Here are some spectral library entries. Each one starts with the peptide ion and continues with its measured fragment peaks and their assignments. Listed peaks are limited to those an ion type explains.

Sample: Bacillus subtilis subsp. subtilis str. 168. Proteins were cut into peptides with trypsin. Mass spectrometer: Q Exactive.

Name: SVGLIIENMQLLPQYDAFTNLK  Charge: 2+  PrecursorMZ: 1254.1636
MZ=136.076|INT=12 [Y immonium] MZ=159.112|INT=29 [a2]
MZ=187.107|INT=36 [b2] MZ=226.118|INT=32 [b3-H2O]
MZ=227.176|INT=26 [internal LI] MZ=244.128|INT=124 [b3]
MZ=284.197|INT=50 [internal GLI] MZ=329.218|INT=93 [a4]
MZ=339.203|INT=83 [b4-H2O] MZ=357.214|INT=211 [b4]
MZ=374.239|INT=25 [y3] MZ=389.182|INT=22 [internal PQY]
MZ=397.280|INT=12 [internal GLII] MZ=442.300|INT=49 [a5]
MZ=452.288|INT=98 [b5-H2O] MZ=470.298|INT=95 [b5]
MZ=475.289|INT=69 [y4] MZ=504.207|INT=52 [internal PQYD]
MZ=565.372|INT=25 [b6-H2O] MZ=575.244|INT=37 [internal PQYDA]
MZ=583.384|INT=13 [b6] MZ=622.349|INT=39 [y5]
MZ=693.397|INT=68 [y6] MZ=694.412|INT=28 [b7-H2O]
MZ=722.310|INT=13 [internal PQYDAF] MZ=808.422|INT=80 [y7]
MZ=939.503|INT=15 [b9-H2O] MZ=940.484|INT=34 [b9-NH3]
MZ=954.459|INT=12 [y8-NH3] MZ=957.496|INT=16 [b9]
MZ=971.478|INT=21 [y8] MZ=972.483|INT=22 [y8 iso1]
MZ=1068.539|INT=25 [b10-NH3] MZ=1085.558|INT=38 [b10]
MZ=1099.543|INT=15 [y9] MZ=1178.580|INT=23 [y10-H2O]
MZ=1179.567|INT=35 [y10-NH3] MZ=1181.618|INT=18 [b11-NH3]
MZ=1196.594|INT=999 [y10] MZ=1309.680|INT=266 [y11]
MZ=1422.755|INT=133 [y12] MZ=1533.803|INT=37 [y13-NH3]
MZ=1550.807|INT=23 [y13] MZ=1681.839|INT=52 [y14]
MZ=1795.890|INT=72 [y15] MZ=1924.960|INT=26 [y16]
How sure: confident, 99%